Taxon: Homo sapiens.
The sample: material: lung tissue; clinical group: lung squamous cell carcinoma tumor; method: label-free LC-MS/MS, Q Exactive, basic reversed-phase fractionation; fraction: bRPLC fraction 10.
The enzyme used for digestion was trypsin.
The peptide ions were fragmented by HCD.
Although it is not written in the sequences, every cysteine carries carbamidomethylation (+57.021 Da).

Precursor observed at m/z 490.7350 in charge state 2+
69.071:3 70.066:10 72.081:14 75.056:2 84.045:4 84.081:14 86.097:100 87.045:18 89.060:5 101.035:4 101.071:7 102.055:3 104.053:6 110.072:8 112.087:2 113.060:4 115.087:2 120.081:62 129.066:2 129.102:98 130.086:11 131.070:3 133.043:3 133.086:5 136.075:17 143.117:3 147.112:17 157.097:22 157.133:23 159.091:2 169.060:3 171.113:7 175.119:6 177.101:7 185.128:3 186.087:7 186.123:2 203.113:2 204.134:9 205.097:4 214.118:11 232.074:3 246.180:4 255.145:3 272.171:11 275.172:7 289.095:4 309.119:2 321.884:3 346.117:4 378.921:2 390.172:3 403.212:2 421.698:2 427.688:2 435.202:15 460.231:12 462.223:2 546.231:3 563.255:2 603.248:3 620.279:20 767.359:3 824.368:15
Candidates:
  [Carbamyl]-IGFGQCAGK (confidence 99%)
Modified residues: carbamylation on the N-terminus
Formula: C41H65N13O13S
Calculated mass: 979.4546 Da
Precursor error: +0.9 ppm
Share of listed intensity explained: 69%
Species: Homo sapiens
Order taken from the database: none
Annotation:
m/z 84.045: imm. Q-17
m/z 84.081: imm. K-17
m/z 86.097: imm. L/I
m/z 101.071: imm. Q
m/z 120.081: imm. F
m/z 129.066: int(AG)
m/z 129.102: a1
m/z 130.086: y1-17
m/z 133.043: imm. C(cam)
m/z 147.112: y1
m/z 157.097: b1
m/z 177.101: int(GF-28)
m/z 186.087: int(GQ)
m/z 186.123: a2
m/z 204.134: y2
m/z 205.097: int(GF)
m/z 214.118: b2
m/z 232.074: int(CA)
m/z 275.172: y3
m/z 289.095: int(QC)
m/z 346.117: int(GQC)
m/z 435.202: y4
m/z 546.231: y5-17
m/z 563.255: y5
m/z 603.248: y6-17
m/z 620.279: y6
m/z 767.359: y7
m/z 824.368: y8